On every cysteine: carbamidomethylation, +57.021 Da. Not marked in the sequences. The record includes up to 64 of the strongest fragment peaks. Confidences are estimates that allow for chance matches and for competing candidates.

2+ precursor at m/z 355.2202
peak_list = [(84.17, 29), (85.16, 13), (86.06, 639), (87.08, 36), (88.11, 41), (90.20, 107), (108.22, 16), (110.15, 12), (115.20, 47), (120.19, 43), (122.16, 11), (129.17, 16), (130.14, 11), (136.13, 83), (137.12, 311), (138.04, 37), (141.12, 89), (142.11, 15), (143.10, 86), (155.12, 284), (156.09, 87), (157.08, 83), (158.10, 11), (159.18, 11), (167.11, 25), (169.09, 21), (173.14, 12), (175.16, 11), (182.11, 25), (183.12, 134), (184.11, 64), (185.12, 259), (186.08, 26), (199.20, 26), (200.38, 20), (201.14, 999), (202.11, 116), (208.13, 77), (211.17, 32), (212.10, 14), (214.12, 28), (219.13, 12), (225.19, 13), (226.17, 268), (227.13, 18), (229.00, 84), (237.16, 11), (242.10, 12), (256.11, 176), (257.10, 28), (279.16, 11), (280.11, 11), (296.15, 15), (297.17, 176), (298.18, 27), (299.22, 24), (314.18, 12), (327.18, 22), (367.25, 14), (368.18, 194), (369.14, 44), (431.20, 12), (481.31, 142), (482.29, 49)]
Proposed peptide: DLLAAAK(+8.01), 50%; else DIIAAAK(+8.01), 50%
The sequence fits with Ile and with Leu.
Assignments (top candidate): 86.06 L/I immonium, 88.11 a1, 137.12 y1-H2O, 155.12 y1, 201.14 a2, 208.13 y2-H2O, 211.17 b2-H2O, 226.17 y2, 229.00 b2, 297.17 y3, 368.18 y4, 369.14 y4 13C, 481.31 y5, 482.29 y5 13C

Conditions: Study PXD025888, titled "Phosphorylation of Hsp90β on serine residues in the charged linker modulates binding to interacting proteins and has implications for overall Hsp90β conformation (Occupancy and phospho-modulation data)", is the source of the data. Taxonomy: Homo sapiens. Acquisition was done on Orbitrap Fusion. The fragment scans are low resolution (about ±0.5 m/z).